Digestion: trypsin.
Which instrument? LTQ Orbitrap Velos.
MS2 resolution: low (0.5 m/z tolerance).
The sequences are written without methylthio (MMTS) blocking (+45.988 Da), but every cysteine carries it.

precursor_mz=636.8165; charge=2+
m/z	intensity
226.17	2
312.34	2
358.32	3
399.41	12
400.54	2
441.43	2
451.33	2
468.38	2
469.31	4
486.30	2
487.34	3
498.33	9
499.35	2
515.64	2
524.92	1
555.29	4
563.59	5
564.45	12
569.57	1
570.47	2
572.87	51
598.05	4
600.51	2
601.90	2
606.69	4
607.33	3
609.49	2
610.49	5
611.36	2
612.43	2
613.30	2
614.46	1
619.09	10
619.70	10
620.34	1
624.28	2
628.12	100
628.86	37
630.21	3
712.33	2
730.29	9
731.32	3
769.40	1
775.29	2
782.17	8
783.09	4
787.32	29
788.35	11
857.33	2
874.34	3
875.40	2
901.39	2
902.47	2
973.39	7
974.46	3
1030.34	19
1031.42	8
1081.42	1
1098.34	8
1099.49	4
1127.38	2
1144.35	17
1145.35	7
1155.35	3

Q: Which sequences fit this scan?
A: KNGWGTMVSHR [0.99]

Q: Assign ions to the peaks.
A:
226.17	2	?
312.34	2	?
358.32	3	?
399.41	12	y3+
400.54	2	y3+ isotope
441.43	2	?
451.33	2	?
468.38	2	?
469.31	4	b4-NH3+
486.30	2	?
487.34	3	y8++
498.33	9	y4+
499.35	2	y4+ isotope
515.64	2	y9++
524.92	1	?
555.29	4	?
563.59	5	?
564.45	12	?
569.57	1	?
570.47	2	?
572.87	51	y10++
598.05	4	?
600.51	2	?
601.90	2	?
606.69	4	?
607.33	3	?
609.49	2	?
610.49	5	?
611.36	2	?
612.43	2	?
613.30	2	?
614.46	1	?
619.09	10	?
619.70	10	?
620.34	1	?
624.28	2	?
628.12	100	p-H2O++
628.86	37	?
630.21	3	?
712.33	2	?
730.29	9	y6+
731.32	3	y6+ isotope
769.40	1	?
775.29	2	?
782.17	8	?
783.09	4	?
787.32	29	y7+
788.35	11	y7+ isotope
857.33	2	?
874.34	3	b8+
875.40	2	b8+ isotope
901.39	2	?
902.47	2	?
973.39	7	y8+
974.46	3	y8+ isotope
1030.34	19	y9+
1031.42	8	y9+ isotope
1081.42	1	?
1098.34	8	b10+
1099.49	4	b10+ isotope
1127.38	2	?
1144.35	17	y10+
1145.35	7	y10+ isotope
1155.35	3	?

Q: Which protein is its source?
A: Enolase (BEMITA_LOCUS13484, A0A7S5HG60), residues 363 to 373.